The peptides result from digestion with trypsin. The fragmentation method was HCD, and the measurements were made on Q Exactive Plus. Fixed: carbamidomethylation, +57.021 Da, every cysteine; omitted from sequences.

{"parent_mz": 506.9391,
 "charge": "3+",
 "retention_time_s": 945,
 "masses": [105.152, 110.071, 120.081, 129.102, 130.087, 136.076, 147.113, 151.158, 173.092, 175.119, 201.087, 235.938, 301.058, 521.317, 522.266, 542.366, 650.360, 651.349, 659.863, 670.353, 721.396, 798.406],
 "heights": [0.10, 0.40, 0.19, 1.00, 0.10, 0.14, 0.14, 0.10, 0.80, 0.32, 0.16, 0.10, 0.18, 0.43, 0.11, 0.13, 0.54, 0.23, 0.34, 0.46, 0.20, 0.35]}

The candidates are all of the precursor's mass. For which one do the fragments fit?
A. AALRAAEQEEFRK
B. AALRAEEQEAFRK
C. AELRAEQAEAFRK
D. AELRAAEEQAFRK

C = AELRAEQAEAFRK.

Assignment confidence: near certain, 99%
Fragment ions: immonium F at 120.081, y1-H2O at 129.102, y1-NH3 at 130.087, y1 at 147.113, a2 at 173.092, b2 at 201.087, y4 at 521.317, y5 at 650.360, y11-NH3++ at 651.349, y11++ at 659.863, b6 at 670.353, y6 at 721.396, b7 at 798.406